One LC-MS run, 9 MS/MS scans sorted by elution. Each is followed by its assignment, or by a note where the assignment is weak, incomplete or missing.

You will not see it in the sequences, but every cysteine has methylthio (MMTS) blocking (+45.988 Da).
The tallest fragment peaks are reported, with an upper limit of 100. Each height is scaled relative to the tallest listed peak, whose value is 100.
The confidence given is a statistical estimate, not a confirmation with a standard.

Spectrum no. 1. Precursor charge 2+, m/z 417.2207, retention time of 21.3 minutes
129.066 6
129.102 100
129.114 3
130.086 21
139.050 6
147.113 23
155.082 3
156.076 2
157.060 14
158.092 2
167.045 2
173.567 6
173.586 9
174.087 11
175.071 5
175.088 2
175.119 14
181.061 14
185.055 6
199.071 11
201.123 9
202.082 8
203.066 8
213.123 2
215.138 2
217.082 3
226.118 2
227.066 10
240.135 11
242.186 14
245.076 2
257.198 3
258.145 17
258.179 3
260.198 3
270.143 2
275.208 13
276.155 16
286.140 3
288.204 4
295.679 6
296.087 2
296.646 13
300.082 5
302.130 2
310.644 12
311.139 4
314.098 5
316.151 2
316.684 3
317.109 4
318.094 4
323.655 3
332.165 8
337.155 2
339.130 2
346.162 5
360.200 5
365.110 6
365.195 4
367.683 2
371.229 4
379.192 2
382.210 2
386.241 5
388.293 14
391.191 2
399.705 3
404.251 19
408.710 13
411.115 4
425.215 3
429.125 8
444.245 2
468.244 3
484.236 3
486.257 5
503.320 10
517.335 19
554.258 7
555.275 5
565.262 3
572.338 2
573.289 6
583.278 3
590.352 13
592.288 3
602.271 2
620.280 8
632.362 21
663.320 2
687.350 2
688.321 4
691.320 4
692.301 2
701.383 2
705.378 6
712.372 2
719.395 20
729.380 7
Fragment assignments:
y1	147.113
y2	275.208
y3	404.251
y4	517.335
y5	632.362
y5^2	316.684
y6	719.395
y6^2	360.200
b2	202.082
b3	317.109
y1-18	129.102
y1-17	130.086
y2-18	257.198
y2-17	258.179
y3-18	386.241
y6-18	701.383
b2-17	185.055
b3-17	300.082
a2	174.087
parent-17^2	408.710
int(SDL)	316.151
int(LEK)	371.229
int(DLEK)	486.257
a2 iso1	175.088
Peptide: NSDLEKK (highly likely)
Theoretical neutral mass: 832.4290 Da
Protein match: Serine/threonine-protein kinase tousled-like 2 (Tlk2, O55047)
Species: Mus musculus

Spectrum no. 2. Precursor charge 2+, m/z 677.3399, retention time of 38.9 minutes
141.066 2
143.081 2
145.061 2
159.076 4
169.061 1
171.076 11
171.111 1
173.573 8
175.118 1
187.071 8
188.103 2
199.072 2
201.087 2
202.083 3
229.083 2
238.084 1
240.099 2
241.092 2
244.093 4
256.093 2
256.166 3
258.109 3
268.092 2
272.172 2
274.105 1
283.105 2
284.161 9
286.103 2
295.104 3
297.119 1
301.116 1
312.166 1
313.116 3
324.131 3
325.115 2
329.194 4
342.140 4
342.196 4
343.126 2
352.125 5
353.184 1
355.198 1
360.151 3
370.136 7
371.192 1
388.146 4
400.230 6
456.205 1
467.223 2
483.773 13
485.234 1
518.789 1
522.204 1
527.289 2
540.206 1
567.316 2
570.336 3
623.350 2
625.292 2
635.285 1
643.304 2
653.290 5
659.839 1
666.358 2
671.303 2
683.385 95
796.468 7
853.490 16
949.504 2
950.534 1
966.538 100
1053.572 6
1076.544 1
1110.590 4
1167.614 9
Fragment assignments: -
Peptide: not identified

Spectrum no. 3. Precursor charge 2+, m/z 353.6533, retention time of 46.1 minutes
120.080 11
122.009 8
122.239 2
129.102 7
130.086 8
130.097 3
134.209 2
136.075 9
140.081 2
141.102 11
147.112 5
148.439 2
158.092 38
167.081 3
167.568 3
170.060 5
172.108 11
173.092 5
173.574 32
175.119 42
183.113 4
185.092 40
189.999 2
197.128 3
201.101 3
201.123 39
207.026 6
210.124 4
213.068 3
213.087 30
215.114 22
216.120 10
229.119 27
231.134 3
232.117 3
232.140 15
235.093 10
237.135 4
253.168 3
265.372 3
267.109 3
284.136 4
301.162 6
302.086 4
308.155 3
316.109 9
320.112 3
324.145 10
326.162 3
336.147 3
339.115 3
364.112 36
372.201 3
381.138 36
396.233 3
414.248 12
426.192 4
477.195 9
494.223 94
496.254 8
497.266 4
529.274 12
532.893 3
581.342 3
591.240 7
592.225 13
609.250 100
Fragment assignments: -
Peptide: no confident match

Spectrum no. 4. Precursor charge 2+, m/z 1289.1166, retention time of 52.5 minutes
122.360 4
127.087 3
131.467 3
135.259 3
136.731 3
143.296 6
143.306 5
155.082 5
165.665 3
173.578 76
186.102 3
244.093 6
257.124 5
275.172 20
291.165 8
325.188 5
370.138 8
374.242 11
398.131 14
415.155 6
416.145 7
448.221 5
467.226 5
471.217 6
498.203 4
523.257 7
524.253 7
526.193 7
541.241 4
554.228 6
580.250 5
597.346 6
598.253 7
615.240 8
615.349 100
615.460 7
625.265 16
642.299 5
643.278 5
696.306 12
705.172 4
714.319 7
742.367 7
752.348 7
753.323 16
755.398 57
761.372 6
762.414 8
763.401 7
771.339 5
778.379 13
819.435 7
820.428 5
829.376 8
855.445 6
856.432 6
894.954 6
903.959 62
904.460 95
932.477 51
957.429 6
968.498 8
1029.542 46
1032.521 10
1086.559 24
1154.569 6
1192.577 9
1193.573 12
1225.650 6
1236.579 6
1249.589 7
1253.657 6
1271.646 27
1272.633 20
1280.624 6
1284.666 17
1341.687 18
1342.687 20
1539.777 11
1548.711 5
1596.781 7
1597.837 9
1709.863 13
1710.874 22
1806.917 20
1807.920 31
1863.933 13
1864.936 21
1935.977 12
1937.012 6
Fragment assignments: -
Peptide: no confident match

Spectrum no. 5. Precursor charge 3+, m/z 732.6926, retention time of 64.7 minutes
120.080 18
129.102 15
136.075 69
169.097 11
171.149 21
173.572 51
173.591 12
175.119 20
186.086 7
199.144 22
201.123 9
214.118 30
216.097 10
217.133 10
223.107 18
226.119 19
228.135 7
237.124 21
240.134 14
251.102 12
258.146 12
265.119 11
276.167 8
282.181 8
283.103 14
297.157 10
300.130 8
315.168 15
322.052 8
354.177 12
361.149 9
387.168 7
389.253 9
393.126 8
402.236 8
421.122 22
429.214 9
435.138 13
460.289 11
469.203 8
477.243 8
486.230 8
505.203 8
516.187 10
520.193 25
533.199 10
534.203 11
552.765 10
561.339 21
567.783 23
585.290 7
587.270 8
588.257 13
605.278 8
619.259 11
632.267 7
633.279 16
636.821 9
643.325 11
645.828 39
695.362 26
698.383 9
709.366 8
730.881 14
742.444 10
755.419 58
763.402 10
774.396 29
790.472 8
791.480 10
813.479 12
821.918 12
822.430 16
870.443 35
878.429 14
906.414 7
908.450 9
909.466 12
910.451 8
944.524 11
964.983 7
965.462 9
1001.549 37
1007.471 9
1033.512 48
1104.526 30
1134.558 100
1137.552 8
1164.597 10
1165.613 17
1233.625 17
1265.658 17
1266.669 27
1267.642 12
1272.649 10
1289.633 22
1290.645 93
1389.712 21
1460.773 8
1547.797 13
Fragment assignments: -
Peptide: unknown

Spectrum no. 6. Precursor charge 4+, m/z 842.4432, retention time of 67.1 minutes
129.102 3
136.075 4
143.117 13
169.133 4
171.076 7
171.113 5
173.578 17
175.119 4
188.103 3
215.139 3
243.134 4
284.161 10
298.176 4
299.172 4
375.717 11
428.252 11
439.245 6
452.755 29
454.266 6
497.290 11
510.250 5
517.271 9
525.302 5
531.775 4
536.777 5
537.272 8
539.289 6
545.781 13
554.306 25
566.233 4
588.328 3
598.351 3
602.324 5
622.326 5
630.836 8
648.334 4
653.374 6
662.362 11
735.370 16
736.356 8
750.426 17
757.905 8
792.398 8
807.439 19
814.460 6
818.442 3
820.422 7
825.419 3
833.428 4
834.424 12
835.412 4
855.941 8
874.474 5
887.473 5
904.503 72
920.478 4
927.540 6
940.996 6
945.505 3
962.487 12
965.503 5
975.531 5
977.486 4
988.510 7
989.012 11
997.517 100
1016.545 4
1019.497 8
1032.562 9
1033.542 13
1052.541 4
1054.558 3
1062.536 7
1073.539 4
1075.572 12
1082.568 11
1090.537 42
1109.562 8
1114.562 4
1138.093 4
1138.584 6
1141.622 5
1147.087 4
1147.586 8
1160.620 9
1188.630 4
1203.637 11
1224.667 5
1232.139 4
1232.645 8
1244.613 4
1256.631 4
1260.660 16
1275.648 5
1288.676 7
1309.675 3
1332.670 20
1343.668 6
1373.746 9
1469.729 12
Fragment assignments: -
Peptide: unknown
Seems to contain ions of: EIVSFGSGYGGNSLLGK (2+), giving b2 243.134, y10 965.503, y11 1052.541, y12 1109.562, y13 1256.631, y14 1343.668

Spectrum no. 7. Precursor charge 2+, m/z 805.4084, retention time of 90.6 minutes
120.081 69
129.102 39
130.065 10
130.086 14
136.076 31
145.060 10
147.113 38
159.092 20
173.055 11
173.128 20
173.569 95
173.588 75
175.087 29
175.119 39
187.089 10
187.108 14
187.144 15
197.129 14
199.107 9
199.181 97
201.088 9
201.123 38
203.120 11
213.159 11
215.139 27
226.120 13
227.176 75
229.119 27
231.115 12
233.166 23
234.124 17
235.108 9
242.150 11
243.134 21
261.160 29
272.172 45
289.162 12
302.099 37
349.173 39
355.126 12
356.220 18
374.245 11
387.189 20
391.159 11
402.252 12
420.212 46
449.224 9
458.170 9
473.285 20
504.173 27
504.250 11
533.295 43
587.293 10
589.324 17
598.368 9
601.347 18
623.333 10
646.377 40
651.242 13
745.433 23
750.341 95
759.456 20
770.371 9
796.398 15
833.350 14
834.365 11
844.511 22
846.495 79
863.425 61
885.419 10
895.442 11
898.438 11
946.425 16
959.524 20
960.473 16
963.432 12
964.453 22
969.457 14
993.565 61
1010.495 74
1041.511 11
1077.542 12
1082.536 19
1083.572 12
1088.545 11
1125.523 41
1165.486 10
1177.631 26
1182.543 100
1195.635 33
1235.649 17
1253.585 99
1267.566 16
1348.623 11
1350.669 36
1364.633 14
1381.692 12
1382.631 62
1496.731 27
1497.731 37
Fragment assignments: -
Peptide: no confident match
Seems to contain ions of: LLEAGDFICQALNR (2+), giving y1 175.119, b2 227.176, y2 289.162, b3 356.220, y4 473.285, y6 750.341, y7 863.425, y8 1010.495, y9 1125.523, y10 1182.543, y11 1253.585

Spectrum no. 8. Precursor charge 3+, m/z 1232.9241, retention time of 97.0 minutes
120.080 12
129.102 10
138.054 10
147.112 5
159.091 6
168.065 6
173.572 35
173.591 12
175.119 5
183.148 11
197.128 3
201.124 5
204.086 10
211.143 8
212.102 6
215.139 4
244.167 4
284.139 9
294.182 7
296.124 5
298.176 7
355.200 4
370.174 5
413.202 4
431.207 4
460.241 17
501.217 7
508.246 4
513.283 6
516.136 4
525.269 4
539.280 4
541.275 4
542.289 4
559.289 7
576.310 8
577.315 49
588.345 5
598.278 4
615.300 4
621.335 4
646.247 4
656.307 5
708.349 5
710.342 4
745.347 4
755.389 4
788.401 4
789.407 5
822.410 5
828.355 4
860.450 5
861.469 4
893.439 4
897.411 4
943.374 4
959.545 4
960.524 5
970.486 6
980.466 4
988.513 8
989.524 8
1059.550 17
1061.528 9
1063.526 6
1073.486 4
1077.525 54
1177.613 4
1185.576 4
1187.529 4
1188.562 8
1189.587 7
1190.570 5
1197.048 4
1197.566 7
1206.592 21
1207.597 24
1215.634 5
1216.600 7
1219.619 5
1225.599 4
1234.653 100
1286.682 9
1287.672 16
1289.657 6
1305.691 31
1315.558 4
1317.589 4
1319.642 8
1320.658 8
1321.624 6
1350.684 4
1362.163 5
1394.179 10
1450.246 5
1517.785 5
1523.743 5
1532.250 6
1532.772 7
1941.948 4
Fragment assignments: -
Peptide: unknown

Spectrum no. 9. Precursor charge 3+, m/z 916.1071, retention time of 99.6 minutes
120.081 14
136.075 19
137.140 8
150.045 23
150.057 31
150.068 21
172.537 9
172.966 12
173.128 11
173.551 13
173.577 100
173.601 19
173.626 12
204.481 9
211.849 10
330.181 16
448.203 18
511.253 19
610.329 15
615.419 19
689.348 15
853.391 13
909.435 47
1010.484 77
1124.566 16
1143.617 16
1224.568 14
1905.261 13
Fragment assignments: -
Peptide: unassigned

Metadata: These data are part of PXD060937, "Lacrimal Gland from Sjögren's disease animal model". Organism(s): Mus musculus. The study compares the lacrimal gland proteome of a mouse model of Sjögren's disease and aqueous-deficient dry eye with wild-type control mice. Lacrimal glands from 38-week-old male NOD-derived NOR/LtJ mice and age- and sex-matched BALB/c controls were analysed by label-free quantitative proteomics. Experimental condition: material: lacrimal gland; strain: BALB/c; health: healthy control; time: 38 weeks of age; extract: urea lysate, S-Trap tryptic digest. Proteolysis: trypsin. MS/MS on Orbitrap Fusion ETD, fragmentation by HCD.